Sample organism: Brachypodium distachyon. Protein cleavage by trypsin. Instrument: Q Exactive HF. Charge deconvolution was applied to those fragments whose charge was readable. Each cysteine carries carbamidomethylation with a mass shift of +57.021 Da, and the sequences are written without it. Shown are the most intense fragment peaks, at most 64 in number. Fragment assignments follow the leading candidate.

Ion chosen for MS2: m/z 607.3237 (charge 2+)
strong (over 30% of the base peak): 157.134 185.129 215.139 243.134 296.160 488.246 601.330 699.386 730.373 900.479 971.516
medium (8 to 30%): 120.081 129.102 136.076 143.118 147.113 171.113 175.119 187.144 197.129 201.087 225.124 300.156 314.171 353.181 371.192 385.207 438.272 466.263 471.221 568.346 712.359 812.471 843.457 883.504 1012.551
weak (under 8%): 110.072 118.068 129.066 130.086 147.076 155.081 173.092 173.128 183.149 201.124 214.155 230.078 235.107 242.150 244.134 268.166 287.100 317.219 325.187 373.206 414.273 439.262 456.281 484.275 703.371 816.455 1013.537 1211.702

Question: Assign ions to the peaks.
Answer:
ion	m/z
y1 +R	175.119
y4 +PSE	488.246
y5 +I	601.330
y6 +E	730.373
y7 +I	843.457
y8 +G	900.479
y9 +A	971.516
b2 +EL	243.134
b3 +A	314.171
b4 +G	371.192
b5 +I	484.275
y4-NH3	471.221
y6-H2O	712.359
b2-H2O	225.124
b3-H2O	296.160
b4-H2O	353.181
b5-H2O	466.263
a2	215.139
a5	456.281
AG internal	129.066
GI-CO internal	143.118
LA-CO internal	157.134
GI internal	171.113
LA internal	185.129
LAG internal	242.150
GIE internal	300.156

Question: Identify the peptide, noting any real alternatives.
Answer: ELAGIEIPSER
Confidence in the match: very strong